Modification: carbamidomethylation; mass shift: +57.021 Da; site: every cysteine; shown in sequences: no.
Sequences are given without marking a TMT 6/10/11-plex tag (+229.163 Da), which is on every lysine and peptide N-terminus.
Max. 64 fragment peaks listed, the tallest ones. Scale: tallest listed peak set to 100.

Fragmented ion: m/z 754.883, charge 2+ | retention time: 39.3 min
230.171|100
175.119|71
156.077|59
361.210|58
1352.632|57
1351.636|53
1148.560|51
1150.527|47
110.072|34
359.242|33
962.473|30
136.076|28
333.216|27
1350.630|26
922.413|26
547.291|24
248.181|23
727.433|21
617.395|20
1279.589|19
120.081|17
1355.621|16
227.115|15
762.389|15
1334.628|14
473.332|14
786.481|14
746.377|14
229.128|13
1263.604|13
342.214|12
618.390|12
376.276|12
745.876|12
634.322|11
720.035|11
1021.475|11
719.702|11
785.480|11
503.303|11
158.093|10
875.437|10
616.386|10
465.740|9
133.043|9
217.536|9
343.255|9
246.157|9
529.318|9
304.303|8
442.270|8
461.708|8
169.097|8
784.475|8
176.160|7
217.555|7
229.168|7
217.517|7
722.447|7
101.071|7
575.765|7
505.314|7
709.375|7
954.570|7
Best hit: MWSQCVELAR (0.99)
Modifications: only the fixed ones | Elemental formula: C62[13C]4H106N17[15N]O18S2 | Explained intensity: 50%
Peak assignments:
230.171|100 intact tag
175.119|71 y1+
156.077|59 unassigned
361.210|58 b1+
1352.632|57 unassigned
1351.636|53 unassigned
1148.560|51 y9+
1150.527|47 b7+
110.072|34 unassigned
359.242|33 y3+
962.473|30 y8+
136.076|28 unassigned
333.216|27 a1+
1350.630|26 unassigned
922.413|26 b5+
547.291|24 b2+
248.181|23 unassigned
727.433|21 unassigned
617.395|20 unassigned
1279.589|19 unassigned
120.081|17 unassigned
1355.621|16 unassigned
227.115|15 unassigned
762.389|15 b4+
1334.628|14 b9+
473.332|14 unassigned
786.481|14 unassigned
746.377|14 p-NH3++
229.128|13 y2-NH3+
1263.604|13 b8+
342.214|12 y3-NH3+
618.390|12 unassigned
376.276|12 unassigned
745.876|12 p-H2O++
634.322|11 b3+
720.035|11 unassigned
1021.475|11 b6+
719.702|11 unassigned
785.480|11 unassigned
503.303|11 unassigned
158.093|10 y1-NH3+
875.437|10 y7+
616.386|10 unassigned
465.740|9 unassigned
133.043|9 C(cam) immonium
217.536|9 unassigned
343.255|9 unassigned
246.157|9 y2+
529.318|9 unassigned
304.303|8 unassigned
442.270|8 unassigned
461.708|8 unassigned
169.097|8 unassigned
784.475|8 unassigned
176.160|7 unassigned
217.555|7 unassigned
229.168|7 unassigned
217.517|7 unassigned
722.447|7 unassigned
101.071|7 Q immonium
575.765|7 unassigned
505.314|7 unassigned
709.375|7 unassigned
954.570|7 unassigned

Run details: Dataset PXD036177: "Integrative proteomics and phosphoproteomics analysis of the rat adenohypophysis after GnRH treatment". Sample from Rattus norvegicus. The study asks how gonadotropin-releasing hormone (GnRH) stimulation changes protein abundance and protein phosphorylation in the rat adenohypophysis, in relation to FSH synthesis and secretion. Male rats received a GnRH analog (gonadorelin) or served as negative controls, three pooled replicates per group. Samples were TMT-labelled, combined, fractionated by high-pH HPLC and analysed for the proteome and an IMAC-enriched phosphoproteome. Recorded for this sample: material: adenohypophysis; multiplexed conditions: negative control and GnRH (gonadorelin) treated. Digest: trypsin. These are HCD spectra acquired on Q Exactive HF.